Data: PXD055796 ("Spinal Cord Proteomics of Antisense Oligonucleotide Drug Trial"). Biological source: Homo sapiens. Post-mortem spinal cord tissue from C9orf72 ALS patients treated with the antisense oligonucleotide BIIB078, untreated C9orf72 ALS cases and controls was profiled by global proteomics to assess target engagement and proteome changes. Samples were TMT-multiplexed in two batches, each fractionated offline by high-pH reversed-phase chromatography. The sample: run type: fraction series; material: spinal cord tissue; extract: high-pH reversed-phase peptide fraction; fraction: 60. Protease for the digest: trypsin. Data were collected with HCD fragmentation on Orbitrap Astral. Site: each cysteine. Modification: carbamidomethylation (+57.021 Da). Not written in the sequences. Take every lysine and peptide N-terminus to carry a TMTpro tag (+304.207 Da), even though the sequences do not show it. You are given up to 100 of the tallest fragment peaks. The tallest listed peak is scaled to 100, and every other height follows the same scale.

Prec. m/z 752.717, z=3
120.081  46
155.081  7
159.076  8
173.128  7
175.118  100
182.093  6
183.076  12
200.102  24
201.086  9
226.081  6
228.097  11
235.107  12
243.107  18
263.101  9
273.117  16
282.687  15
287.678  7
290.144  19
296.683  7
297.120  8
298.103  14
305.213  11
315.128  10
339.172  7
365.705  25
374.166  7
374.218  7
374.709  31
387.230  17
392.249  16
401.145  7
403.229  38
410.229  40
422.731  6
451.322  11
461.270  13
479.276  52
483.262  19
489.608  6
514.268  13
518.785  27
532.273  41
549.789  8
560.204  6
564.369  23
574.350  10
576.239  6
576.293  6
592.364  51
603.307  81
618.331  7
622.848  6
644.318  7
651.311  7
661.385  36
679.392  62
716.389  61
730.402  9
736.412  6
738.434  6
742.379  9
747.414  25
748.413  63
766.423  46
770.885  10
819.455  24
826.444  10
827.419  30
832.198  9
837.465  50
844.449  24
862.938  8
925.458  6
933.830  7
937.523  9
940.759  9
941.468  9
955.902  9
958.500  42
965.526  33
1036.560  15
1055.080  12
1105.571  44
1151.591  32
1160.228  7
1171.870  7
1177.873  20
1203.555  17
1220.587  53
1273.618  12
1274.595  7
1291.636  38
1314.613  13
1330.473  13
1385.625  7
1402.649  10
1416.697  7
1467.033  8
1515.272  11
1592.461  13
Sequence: SSLSSAQADFNQLAELDR
Assignment confidence: secure, 99%
Modified residues: only the fixed ones | Theoretical neutral mass: 2255.1354 Da | Bonds covered: 17 of 17 | Source protein: Spectrin alpha chain, non-erythrocytic 1 (SPTAN1, Q13813) | Position in protein: 2138-2155 | Species: Homo sapiens | Observed mass: 2255.129 Da | Residues whose order the peaks leave open: none
Interpreted peaks:
- y1, 175.118
- y2, 290.144
- y3, 403.229
- y4, 532.273
- y5, 603.307
- y6, 716.389
- y7, 844.449
- y7^2+, 422.731
- y8, 958.500
- y9, 1105.571
- y10, 1220.587
- y11, 1291.636
- b1, 392.249
- b2, 479.276
- b3, 592.364
- b4, 679.392
- b5, 766.423
- b6, 837.465
- b7, 965.526
- b8, 1036.560
- b9, 1151.591
- y2-17, 273.117
- y4-18, 514.268
- y7-18, 826.444
- y7-17, 827.419
- y8-17, 941.468
- y10-17, 1203.555
- y11-18, 1273.618
- y11-17, 1274.595
- y12-17, 1402.649
- b2-18, 461.270
- b3-18, 574.350
- b4-18, 661.385
- b5-18, 748.413
- b6-18, 819.455
- a3, 564.369
- a5, 738.434
- a7, 937.523
- int SA, 159.076
- int AE-18, 183.076
- int AQ, 200.102
- int AE, 201.086
- int DF-28, 235.107
- int NQ, 243.107
- int DF, 263.101
- int QAD, 315.128
- int SSAQ, 374.166
- Imm-F, 120.081
- cleaved tag, 305.213